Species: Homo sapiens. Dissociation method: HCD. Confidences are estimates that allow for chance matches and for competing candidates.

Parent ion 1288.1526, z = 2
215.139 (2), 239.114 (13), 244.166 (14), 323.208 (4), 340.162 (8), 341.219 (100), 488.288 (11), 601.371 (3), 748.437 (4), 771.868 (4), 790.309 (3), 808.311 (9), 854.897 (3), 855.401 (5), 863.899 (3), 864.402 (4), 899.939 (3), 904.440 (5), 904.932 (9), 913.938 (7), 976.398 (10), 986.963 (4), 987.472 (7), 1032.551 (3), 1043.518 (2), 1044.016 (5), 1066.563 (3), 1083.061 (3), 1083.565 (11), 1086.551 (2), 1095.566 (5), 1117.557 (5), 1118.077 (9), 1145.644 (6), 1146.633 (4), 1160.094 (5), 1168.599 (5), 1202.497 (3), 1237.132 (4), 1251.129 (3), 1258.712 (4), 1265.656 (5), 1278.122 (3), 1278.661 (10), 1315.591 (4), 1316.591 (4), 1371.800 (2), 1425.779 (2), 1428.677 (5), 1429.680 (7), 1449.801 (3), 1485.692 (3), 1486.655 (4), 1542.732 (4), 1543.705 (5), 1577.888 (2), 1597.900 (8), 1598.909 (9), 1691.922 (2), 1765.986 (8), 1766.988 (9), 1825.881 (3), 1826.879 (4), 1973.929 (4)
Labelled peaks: 244.17 (y2 +PK), 341.22 (y3 +P), 488.29 (y4 +F), 601.37 (y5 +L), 748.44 (y6 +F), 1145.64 (y11), 1258.71 (y12 +L), 1371.80 (y13 +L), 1597.90 (y15 +PE), 1765.99 (y17 +PA), 1118.08 (b20++), 323.21 (y3-H2O), 1032.55 (y19-H2O++), 1598.91 (y15 M+1), 1766.99 (y17 M+1)
Candidates: {"(ac)-PPC(cam)PRC(cam)PAPELLGGPSVFLFPPK": "90%"}
Elemental formula: C120H183N29O30S2; Calculated mass: 2574.3127 Da; Precursor mass error: -8.6 ppm; Matched intensity: 45%; Cleavages seen: 10 of 22; Order not shown by the fragments: P1-C6, P7-A8, P9-E10, G13-V17, P22-K23